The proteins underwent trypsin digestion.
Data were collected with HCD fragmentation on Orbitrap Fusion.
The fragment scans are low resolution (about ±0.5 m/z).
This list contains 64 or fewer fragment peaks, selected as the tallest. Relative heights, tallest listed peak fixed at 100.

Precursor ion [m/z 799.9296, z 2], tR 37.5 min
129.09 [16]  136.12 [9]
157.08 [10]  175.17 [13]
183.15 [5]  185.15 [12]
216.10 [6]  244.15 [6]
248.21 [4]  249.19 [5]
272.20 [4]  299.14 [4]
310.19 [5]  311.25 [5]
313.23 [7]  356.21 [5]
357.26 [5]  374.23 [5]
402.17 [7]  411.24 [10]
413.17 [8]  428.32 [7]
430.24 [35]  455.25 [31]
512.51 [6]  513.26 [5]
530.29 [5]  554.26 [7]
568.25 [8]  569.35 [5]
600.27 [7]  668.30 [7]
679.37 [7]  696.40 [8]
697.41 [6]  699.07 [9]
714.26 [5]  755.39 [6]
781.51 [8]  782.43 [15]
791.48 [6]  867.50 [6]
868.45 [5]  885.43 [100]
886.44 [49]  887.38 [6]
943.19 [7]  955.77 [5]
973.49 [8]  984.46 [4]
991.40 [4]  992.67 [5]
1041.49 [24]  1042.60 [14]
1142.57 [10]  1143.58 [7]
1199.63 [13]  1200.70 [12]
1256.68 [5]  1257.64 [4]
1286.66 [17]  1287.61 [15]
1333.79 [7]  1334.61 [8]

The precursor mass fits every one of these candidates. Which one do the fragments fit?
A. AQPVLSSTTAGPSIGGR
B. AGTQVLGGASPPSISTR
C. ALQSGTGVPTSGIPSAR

Choose C, ALQSGTGVPTSGIPSAR. Matched b and y ions by option: 5 for A, 4 for B and 12 for C.

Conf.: 99%
What each peak is:
ion	m/z
y9	885.43
y9 13C	886.44
y4	430.24
y11	1041.49
y14	1286.66
y14 13C	1287.61
y11 13C	1042.60
y1	175.17
y13	1199.63
y13 13C	1200.70
b2	185.15
y12	1142.57
a2 or y1-H2O	157.08
y15-H2O(2+)	699.07
y4-NH3	413.17
b8-H2O	696.40
b3	313.23
y12 13C	1143.58
y9-H2O	867.50
b8	714.26
a6	530.29
y10	984.46